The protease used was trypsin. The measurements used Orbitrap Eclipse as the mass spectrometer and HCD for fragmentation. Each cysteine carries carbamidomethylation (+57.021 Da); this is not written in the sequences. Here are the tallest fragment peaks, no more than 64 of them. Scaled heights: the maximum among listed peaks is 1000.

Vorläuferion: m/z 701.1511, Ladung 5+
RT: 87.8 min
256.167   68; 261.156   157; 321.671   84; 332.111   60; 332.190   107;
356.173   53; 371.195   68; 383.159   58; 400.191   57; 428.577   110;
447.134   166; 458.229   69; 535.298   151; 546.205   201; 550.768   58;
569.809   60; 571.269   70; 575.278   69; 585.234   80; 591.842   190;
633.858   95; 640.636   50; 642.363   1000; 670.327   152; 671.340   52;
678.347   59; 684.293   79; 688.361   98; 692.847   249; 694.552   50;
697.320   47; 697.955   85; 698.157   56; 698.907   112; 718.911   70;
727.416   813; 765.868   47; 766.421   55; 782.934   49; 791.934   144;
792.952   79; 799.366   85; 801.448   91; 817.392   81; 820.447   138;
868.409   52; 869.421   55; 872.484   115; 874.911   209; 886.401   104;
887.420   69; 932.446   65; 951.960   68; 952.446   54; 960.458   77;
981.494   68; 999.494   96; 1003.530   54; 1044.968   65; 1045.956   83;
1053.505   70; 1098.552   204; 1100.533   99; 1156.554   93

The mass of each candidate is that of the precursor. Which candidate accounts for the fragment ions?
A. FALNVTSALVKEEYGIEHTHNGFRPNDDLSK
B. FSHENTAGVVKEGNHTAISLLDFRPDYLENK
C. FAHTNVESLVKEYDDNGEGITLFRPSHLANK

The answer is C. In terms of matched b and y ions, the counts are 1 for A, 1 for B and 24 for C.

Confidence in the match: 0.99
Explained peaks: y11(2+) at 642.363; y13(2+) at 727.416; b15(2+) at 874.911; b10 at 1098.552; y10(2+) at 591.842; y2 at 261.156; b6 at 670.327; y9(2+) at 535.298; y14(2+) at 791.934; y15(2+) at 820.447; y12(2+) at 698.907; y11(3+) at 428.577; y3 at 332.190; b8 at 886.401; b9 at 999.494; y11-NH3(2+) at 633.858; b7 at 799.366; b14(2+) at 817.392; b17(2+) at 960.458; b5 at 571.269; y13-NH3(2+) at 718.911; b9-H2O at 981.494; b19-NH3(2+) at 1044.968; b12(2+) at 678.347; b7(2+) at 400.191; y7 at 766.421; b3 at 356.173; b8-H2O at 868.409; b17(3+) at 640.636; y14-H2O(2+) at 782.934
Looks chimeric with: QAEAMALLAEAER (2+, m/z 701.85): y5 at 575.278; y6 at 688.361; y7 at 801.448; y8 at 872.484